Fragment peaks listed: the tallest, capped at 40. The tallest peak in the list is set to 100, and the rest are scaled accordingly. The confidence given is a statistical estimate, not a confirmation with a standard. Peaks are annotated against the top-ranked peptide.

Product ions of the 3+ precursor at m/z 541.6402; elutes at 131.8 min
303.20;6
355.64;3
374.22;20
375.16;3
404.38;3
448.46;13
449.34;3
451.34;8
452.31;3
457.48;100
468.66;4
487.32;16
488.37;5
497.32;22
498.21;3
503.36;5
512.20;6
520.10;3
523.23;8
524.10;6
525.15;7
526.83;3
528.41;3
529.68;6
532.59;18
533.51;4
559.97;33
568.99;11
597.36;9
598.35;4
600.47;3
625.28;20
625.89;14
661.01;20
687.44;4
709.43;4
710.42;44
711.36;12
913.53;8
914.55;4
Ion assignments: 303.20 y2 +QR | 374.22 y3 +A | 487.32 y4 +L | 600.47 y5 +L | 687.44 y6 +S | 913.53 y8 +PE | 457.48 y8 2+ | 597.36 b2 +(+304.21)-YE | 710.42 b3 +I | 568.99 b7 2+ | 625.28 b8 2+ +L | 661.01 b9 2+ +A | 448.46 y8-H2O 2+ | 503.36 b6-H2O 2+ | 559.97 b7-H2O 2+ | 375.16 y3 M+1 | 488.37 y4 M+1 | 598.35 b2 M+1 | 711.36 b3 M+1 | 914.55 y8 M+1
Sequences that fit:
1) (+304.21)-YEIPESLLAQR 0.99
Explained intensity: 73%
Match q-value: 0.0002
Protein match: Synaptotagmin-like protein 4 (SYTL4, Q96C24)
Location: 430-440
Species: Homo sapiens
Residues the ladder does not order: Y1-E2, P4-E5, Q10-R11

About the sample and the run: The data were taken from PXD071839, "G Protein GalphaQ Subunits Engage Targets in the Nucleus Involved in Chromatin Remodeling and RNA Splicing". The sample was sourced from Homo sapiens. Recorded for this sample: strain: HEK293A; material: cells; extract: streptavidin pulldown of biotinylated proteins; multiplexed conditions: Galphaq(Q209L)-TurboID, Galphaq(wild type)-TurboID, TurboID-CaaX control. Proteins were proteolysed with trypsin. Instrument: Orbitrap Fusion (fragmentation by CID). The fragment scans are low resolution (about ±0.5 m/z).